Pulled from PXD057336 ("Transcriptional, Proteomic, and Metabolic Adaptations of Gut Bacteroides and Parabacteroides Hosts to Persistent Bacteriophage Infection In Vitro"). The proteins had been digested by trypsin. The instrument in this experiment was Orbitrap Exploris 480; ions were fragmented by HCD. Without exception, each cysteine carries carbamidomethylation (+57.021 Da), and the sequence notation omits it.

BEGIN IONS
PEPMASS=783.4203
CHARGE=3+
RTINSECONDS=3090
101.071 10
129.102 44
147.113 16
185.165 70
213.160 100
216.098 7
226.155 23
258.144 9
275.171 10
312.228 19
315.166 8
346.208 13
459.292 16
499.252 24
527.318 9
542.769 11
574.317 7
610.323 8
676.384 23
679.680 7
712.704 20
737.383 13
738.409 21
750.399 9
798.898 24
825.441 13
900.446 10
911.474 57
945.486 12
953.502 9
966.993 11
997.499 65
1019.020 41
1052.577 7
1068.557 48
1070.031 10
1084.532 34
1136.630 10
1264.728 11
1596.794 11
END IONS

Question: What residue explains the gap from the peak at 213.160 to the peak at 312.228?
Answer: They sit 99.068 apart, and that matches valine (V) (residue mass 99.068).

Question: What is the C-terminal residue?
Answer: Lysine, i.e. K.

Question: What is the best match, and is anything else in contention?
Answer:
1. VLVSQPKPASEKSPYYDIAQK | almost certain

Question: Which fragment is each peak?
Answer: 101.07 Q immonium | 129.10 y1-18 | 147.11 y1 | 185.17 a2 | 213.16 b2 | 216.10 internal SQ | 226.16 internal PK | 258.14 y2-17 | 275.17 y2 | 312.23 b3 | 315.17 internal VSQ | 346.21 y3 | 459.29 y4 | 499.25 y8^2 | 527.32 b5 | 542.77 y9^2 | 574.32 y5 | 610.32 internal PKPASE | 676.38 b13^2 | 679.68 y18^3 | 712.70 y19^3 | 737.38 y6 | 750.40 y20^3 | 798.90 y14^2 | 900.45 y7 | 911.47 y16^2 | 945.49 b17^2 | 966.99 y17-17^2 | 997.50 y8 | 1019.02 y18^2 | 1068.56 y19^2 | 1084.53 y9 | 1136.63 b11 | 1264.73 b12 | 1596.79 y14